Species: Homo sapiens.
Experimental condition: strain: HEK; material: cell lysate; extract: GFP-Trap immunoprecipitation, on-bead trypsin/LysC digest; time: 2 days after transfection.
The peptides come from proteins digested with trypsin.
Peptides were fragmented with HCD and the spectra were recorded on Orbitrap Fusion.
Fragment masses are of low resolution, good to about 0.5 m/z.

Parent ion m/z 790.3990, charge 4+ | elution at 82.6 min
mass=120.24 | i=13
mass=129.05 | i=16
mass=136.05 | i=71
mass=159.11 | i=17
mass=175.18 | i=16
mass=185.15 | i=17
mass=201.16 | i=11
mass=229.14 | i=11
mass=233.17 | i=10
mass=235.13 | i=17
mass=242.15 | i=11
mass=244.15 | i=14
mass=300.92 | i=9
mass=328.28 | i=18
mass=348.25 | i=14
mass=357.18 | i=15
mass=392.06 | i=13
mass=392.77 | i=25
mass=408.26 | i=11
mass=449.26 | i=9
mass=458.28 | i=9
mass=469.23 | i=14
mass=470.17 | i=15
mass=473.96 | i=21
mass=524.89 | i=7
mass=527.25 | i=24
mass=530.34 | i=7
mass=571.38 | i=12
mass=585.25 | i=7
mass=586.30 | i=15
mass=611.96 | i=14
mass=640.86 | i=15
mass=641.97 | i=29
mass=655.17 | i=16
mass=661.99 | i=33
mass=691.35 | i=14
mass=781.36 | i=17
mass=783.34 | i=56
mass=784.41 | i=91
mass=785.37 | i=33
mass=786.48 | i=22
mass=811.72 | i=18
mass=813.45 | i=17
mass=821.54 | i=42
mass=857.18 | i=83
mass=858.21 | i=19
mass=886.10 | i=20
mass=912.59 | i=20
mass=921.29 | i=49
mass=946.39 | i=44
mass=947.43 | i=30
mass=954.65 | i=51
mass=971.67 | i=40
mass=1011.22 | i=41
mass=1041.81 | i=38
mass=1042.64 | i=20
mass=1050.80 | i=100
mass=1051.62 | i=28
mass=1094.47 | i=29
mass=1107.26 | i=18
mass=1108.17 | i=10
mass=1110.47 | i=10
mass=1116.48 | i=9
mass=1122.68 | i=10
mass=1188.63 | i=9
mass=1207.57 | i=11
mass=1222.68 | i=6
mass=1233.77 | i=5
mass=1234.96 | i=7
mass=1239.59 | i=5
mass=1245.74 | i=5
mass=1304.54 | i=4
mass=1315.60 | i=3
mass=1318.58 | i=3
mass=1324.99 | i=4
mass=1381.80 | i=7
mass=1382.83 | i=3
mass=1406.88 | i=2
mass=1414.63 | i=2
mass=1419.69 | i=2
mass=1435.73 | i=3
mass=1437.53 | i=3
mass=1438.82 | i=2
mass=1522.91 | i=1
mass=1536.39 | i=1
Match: HMEAWQYLGTTQAENEQELLAISALRR
Probability correct: 99%
Mods: none
Chemical formula: C137H216N40O44S
Error: +1.7 ppm
Explained intensity: 44%
Bond coverage: 13 of 26
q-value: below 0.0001
From protein: Peroxisomal targeting signal 1 receptor (PEX5, P50542)
Residues: 368-394
Observed mass: 3157.567 Da
Stretches of unproven order: H1-A4, E14-Q17, E18-A21, I22-R26
Annotated peaks: 136.05: immonium Y; 159.11: immonium W; 175.18: y1+; 235.13: b4++; 328.28: b5++; 392.06: b6++; 469.23: b4+; 473.96: b7++; 530.34: b8++; 571.38: y10++; 585.25: y5-NH3+; 655.17: b5+; 783.34: b6+; 821.54: y14++; 857.18: y15++; 921.29: y16++ or y24+++; 946.39: b7+; 947.43: b7+ iso1; 971.67: y17++; 1050.80: y19++; 1107.26: y20++; 1116.48: b9+; 1188.63: y21++; 1222.68: b21++; 1318.58: b11+